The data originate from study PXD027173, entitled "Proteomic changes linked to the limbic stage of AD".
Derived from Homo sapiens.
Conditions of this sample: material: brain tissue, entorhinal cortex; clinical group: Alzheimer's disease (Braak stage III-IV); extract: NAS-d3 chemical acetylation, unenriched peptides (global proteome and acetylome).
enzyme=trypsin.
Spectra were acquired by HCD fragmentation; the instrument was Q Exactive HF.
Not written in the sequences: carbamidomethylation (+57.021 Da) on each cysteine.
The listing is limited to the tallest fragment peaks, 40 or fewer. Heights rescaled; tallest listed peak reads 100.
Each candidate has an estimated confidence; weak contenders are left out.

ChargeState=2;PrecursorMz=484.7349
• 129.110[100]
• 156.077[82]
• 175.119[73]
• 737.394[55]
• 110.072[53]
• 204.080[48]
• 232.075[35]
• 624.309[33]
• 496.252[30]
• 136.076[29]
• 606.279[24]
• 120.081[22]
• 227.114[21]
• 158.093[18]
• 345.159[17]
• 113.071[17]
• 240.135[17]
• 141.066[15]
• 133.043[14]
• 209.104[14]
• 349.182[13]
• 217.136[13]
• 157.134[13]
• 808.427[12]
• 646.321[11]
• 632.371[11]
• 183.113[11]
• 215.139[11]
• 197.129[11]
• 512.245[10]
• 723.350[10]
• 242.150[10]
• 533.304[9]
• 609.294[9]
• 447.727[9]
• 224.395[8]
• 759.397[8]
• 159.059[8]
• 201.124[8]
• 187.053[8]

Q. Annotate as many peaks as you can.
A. 120.081 -> imm F, 133.043 -> a1, 158.093 -> y1-NH3, 175.119 -> y1, 204.080 -> a2, 232.075 -> b2, 242.150 -> LQ internal, 345.159 -> b3, 349.182 -> y3, 496.252 -> y4, 624.309 -> y5, 737.394 -> y6, 808.427 -> y7

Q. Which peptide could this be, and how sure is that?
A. CALQFSSR (prob. 99%)